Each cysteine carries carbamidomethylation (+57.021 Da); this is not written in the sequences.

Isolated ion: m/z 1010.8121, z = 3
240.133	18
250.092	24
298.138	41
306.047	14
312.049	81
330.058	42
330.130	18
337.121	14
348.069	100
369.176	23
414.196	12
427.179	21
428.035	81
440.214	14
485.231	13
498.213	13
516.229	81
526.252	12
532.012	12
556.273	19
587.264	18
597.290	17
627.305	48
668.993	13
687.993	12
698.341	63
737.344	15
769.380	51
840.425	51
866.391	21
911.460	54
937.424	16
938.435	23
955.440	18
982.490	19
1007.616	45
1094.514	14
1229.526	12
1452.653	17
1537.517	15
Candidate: AAAAEAAAAAAAAPAVEEAPAEEAPAAEAPAEEA (0.90)
Calculated monoisotopic mass: 3029.4102 Da
Precursor mass error: +1.4 ppm
Intensity explained: 54%
Protein match: Small ribosomal subunit protein bS16 (rpsP, B8GVS9)
Residues: 129-162
Species: Caulobacter vibrioides
Measured neutral mass: 3029.414 Da
Interpreted peaks: 240.13 [internal-AAP], 298.14 [internal-EAP], 330.13 [y3-18], 369.18 [internal-EAPA], 414.20 [b5], 427.18 [internal-EEAP], 440.21 [internal-PAAEA], 485.23 [b6], 498.21 [y5-18], 516.23 [y5], 526.25 [internal-PAVEE], 556.27 [b7], 587.26 [y6], 627.31 [b8], 698.34 [b9], 769.38 [b10], 840.43 [b11], 911.46 [b12], 937.42 [y10-18], 955.44 [y10], 982.49 [b13], 1452.65 [y15]

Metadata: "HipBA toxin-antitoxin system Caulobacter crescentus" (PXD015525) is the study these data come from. Species: Caulobacter vibrioides NA1000. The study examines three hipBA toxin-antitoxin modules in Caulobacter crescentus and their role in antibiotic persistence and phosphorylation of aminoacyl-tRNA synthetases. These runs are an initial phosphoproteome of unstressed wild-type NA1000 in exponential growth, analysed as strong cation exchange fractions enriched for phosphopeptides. Experimental condition: strain: NA1000; material: cells; genotype: wild type; time: exponential phase; medium: PYE; extract: SCX fraction, IMAC phosphopeptide enrichment. The peptides result from digestion with trypsin. Mass spectrometer Q Exactive, fragmentation HCD.